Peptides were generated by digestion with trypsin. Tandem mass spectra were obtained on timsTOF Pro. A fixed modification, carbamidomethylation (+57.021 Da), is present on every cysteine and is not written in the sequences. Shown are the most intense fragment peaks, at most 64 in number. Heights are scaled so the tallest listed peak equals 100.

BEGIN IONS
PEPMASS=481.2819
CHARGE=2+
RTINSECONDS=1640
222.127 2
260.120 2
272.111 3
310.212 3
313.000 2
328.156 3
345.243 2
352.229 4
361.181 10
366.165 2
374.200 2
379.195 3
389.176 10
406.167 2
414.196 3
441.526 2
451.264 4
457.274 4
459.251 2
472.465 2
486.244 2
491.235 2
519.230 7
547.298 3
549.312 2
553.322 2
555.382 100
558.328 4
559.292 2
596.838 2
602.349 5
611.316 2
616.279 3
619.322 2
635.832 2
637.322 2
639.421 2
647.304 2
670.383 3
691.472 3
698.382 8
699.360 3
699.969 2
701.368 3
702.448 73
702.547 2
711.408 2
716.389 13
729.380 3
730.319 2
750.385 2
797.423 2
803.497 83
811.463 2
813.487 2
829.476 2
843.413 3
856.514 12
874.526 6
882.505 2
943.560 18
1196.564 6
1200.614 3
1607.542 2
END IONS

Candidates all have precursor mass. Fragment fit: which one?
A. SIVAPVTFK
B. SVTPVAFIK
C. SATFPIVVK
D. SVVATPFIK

It's C: SATFPIVVK. For the b and y ions, the match counts are 1 for A, 1 for B, 7 for C and 1 for D.

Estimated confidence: confident, 99%
Ion assignments:
260.12 b_3
345.24 y_3
389.18 b_4-H2O
457.27 internal FPIV
459.25 internal TFPI
555.38 y_5
698.38 b_7-H2O
702.45 y_6
716.39 b_7
803.50 y_7
856.51 y_8-H2O
874.53 y_8